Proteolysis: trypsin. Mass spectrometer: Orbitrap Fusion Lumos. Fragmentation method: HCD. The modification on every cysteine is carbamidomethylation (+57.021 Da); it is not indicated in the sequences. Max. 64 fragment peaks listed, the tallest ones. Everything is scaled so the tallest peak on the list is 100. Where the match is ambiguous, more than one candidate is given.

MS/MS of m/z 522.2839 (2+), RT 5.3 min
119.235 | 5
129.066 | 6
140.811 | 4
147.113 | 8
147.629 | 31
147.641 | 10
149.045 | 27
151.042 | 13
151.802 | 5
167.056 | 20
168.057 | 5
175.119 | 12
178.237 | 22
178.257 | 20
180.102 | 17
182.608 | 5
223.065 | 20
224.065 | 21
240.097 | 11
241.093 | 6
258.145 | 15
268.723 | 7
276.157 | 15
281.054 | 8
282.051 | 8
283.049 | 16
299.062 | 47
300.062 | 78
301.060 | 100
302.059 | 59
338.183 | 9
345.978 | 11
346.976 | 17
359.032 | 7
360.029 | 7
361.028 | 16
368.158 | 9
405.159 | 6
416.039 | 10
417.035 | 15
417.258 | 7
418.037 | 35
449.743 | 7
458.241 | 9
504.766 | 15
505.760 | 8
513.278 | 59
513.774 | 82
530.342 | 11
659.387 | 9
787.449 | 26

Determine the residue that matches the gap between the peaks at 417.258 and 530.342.
The residue matching the gap of 113.084 is leucine or isoleucine (L/I), residue mass 113.084.

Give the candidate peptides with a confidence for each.
QQQELNKR
Estimated confidence: secure, 98%

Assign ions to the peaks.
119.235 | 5 ?
129.066 | 6 ?
140.811 | 4 ?
147.113 | 8 ?
147.629 | 31 ?
147.641 | 10 ?
149.045 | 27 ?
151.042 | 13 ?
151.802 | 5 ?
167.056 | 20 ?
168.057 | 5 ?
175.119 | 12 y1
178.237 | 22 ?
178.257 | 20 ?
180.102 | 17 ?
182.608 | 5 ?
223.065 | 20 ?
224.065 | 21 ?
240.097 | 11 b2-17
241.093 | 6 ?
258.145 | 15 ?
268.723 | 7 ?
276.157 | 15 ?
281.054 | 8 ?
282.051 | 8 ?
283.049 | 16 ?
299.062 | 47 ?
300.062 | 78 ?
301.060 | 100 ?
302.059 | 59 ?
338.183 | 9 ?
345.978 | 11 ?
346.976 | 17 ?
359.032 | 7 ?
360.029 | 7 ?
361.028 | 16 ?
368.158 | 9 b3-17
405.159 | 6 ?
416.039 | 10 ?
417.035 | 15 ?
417.258 | 7 y3
418.037 | 35 ?
449.743 | 7 y7-17^2
458.241 | 9 ?
504.766 | 15 ?
505.760 | 8 ?
513.278 | 59 precursor-18^2
513.774 | 82 precursor-17^2
530.342 | 11 y4
659.387 | 9 y5
787.449 | 26 y6

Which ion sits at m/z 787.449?
Ion: y6. m/z: 787.449. Corresponds to the last 6 residues (QELNKR), charge 1+.